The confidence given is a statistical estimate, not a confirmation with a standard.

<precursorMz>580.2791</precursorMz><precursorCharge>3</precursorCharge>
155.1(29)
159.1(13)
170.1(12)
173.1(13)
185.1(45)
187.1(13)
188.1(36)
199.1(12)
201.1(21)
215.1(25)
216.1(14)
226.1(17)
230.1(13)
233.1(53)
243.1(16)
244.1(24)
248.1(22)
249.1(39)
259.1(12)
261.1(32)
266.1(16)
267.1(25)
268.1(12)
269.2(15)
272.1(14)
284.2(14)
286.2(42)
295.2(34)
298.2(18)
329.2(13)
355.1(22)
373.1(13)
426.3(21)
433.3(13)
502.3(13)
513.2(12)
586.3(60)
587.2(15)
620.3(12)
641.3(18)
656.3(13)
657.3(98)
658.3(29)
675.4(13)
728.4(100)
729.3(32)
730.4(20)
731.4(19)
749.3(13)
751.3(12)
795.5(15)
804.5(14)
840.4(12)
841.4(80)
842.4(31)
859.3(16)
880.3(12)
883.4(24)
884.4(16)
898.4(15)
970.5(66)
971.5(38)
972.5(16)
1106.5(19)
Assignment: MEENEK[+8.0142]ELAAC[+57.0215]QLR[+10.0083] - very high
Modifications: a heavy SILAC label on K6, carbamidomethylation on C11 and a heavy SILAC label on R14
Assigned peaks: 185.1 y1 | 298.2 y2 | 426.3 y3 | 586.3 y4 | 657.3 y5 | 329.2 y5²⁺ | 728.4 y6 | 841.4 y7 | 970.5 y8 | 1106.5 y9 | 675.4 y11²⁺ | 804.5 y13²⁺ | 261.1 b2 | 898.4 b7 | 795.5 y13-H2O²⁺ | 243.1 b2-H2O | 751.3 b6-H2O | 880.3 b7-H2O | 233.1 a2 | 587.2 y4+i | 658.3 y5+i | 729.3 y6+i | 842.4 y7+i | 971.5 y8+i

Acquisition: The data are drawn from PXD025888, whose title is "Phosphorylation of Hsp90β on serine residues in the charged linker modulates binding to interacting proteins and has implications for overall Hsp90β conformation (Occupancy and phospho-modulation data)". Sample from Homo sapiens. Instrument of acquisition: Orbitrap Fusion. MS2 resolution: low (0.5 m/z tolerance).